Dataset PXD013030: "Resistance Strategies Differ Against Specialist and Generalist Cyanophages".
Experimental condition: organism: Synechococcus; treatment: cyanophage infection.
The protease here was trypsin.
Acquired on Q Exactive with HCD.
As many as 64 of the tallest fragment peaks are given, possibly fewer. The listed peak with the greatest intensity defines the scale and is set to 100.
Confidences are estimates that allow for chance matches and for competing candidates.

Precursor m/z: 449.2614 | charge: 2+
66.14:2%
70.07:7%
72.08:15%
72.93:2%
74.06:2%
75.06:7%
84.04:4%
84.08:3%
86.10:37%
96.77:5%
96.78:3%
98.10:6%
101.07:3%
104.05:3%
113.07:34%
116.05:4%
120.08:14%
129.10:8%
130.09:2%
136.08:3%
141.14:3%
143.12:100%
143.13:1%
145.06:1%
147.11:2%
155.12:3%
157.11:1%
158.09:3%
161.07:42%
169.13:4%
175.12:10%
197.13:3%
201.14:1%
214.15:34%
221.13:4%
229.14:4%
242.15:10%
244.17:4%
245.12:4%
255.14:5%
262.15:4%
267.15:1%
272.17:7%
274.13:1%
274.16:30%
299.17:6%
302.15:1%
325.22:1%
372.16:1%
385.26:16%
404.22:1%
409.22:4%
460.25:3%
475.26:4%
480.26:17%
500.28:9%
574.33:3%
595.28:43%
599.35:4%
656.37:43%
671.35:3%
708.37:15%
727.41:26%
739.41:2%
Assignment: (cam)-IAGVDIPR
Match confidence: moderate
Competing matches: (cam)-IAGVDLPR, very weak
Peak assignments under the best match: 70.07 -> imm. P, 72.08 -> imm. V, 86.10 -> imm. L/I, 143.12 -> a1, 157.11 -> y1-H2O, 158.09 -> y1-NH3, 175.12 -> y1, 214.15 -> a2, 242.15 -> b2, 255.14 -> y2-NH3, 272.17 -> y2, 299.17 -> b3, 385.26 -> y3, 500.28 -> y4, 599.35 -> y5, 656.37 -> y6, 727.41 -> y7